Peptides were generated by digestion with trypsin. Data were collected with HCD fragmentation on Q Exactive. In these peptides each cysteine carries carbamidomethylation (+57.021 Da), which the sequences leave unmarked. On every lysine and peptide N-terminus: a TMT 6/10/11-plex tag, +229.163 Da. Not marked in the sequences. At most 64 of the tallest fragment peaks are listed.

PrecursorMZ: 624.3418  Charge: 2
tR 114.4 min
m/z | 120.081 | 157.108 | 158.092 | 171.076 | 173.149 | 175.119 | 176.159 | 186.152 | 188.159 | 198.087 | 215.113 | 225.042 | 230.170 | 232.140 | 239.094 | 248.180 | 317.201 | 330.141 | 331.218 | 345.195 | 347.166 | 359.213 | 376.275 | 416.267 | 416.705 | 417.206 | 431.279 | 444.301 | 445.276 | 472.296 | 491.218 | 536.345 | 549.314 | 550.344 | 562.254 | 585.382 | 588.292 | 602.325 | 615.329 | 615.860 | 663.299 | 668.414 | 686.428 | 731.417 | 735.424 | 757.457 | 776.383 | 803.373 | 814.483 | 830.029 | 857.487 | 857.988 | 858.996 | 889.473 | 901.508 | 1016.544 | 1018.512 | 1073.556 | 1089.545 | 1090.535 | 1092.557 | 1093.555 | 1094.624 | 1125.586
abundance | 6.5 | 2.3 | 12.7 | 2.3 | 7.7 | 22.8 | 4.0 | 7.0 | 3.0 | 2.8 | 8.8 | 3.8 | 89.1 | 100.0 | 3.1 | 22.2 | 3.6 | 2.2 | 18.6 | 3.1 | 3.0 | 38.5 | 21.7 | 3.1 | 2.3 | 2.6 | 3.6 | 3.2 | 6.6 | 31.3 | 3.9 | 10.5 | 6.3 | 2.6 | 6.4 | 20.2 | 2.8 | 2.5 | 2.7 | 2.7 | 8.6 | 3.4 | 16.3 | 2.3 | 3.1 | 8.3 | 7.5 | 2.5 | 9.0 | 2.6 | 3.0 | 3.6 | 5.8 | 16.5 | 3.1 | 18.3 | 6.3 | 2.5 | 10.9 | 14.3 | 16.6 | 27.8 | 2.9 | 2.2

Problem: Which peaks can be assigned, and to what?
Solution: 157.108: y1-H2O+ | 158.092: y1-NH3+ | 175.119: y1+ | 215.113: y2-NH3+ | 230.170: tag ion | 232.140: y2+ | 330.141: y3-NH3+ | 331.218: a1+ | 347.166: y3+ | 359.213: b1+ | 444.301: a2+ | 472.296: b2+ | 491.218: y5+ | 562.254: y6+ | 585.382: b3+ | 615.329: precursor-H2O++ | 663.299: y7+ | 668.414: b4-H2O+ | 686.428: b4+ | 757.457: b5+ | 776.383: y8+ | 814.483: b6+ | 889.473: y9+ | 901.508: b7+ | 1016.544: b8+ | 1073.556: b9+

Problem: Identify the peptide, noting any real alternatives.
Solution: ELLTAGSDGR
Certainty: firm
Also possible: -

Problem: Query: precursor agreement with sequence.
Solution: From the calculated m/z, 624.3433, an error of -2.4 ppm follows.

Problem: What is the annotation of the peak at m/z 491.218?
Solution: Peak at m/z 491.218, assigned y5+: the last 5 residues (GSDGR), charge 1+.